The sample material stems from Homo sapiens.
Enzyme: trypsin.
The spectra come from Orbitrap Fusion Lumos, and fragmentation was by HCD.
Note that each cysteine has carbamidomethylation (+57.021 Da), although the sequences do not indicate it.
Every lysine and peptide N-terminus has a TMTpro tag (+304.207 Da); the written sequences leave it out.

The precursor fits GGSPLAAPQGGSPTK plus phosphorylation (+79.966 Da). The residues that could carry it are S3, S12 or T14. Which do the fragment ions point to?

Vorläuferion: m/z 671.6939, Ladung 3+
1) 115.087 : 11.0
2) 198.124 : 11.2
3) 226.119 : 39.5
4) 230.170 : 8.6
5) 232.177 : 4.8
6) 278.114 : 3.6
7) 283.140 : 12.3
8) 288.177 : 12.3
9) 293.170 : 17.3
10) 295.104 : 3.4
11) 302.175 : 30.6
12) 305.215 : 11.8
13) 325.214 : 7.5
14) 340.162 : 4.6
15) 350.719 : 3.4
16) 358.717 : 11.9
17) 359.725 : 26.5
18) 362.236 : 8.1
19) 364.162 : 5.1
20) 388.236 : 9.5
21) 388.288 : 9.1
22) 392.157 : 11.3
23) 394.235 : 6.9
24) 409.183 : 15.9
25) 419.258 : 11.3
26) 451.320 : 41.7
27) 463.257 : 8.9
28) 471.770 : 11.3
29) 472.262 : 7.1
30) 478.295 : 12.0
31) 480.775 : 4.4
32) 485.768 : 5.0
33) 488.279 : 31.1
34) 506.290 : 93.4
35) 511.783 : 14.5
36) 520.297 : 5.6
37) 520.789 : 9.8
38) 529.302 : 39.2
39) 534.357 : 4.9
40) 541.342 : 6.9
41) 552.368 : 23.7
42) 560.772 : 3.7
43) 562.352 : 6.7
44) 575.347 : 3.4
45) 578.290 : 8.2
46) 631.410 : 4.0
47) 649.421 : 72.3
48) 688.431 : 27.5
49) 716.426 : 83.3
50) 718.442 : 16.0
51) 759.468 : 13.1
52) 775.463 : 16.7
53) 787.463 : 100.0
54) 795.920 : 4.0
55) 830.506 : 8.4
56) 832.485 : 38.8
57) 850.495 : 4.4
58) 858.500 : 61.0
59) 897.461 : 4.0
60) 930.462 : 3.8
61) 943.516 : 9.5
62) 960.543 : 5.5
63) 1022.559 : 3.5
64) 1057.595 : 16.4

Ion(s) y3^2 at 325.214, y2 at 552.368 and y3 at 649.421: match for S12, no match for T14. Evidence: b3 at 506.290, b5 at 716.426 and b6 at 787.463. Fits S12. Does not fit S3. The modification resides on S12; written in full, GGSPLAAPQGGS[Phospho]PTK.

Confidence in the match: near certain, 99%
Assignments: internal-PQ-CO (198.124), internal-PQ (226.119), internal-PQG (283.140), tag ion (305.215), y3^2 (325.214), internal-PQGG (340.162), y4-H3PO4^2 (359.725), b1 (362.236), y5-H3PO4^2 (388.236), b2 (419.258), y1 (451.320), a3 (478.295), y7-H3PO4^2 (480.775), b3-H2O (488.279), b3 (506.290), y8-H3PO4^2 (529.302), y2-H2O (534.357), y2 (552.368), y8^2 (578.290), y3-H2O (631.410), y3 (649.421), a5 (688.431), b5 (716.426), y4-H3PO4 (718.442), a6 (759.468), y5-H3PO4 (775.463), b6 (787.463), a7 (830.506), y6-H3PO4 (832.485), b7 (858.500), y6 (930.462), y7-H3PO4 (960.543), y8-H3PO4 (1057.595)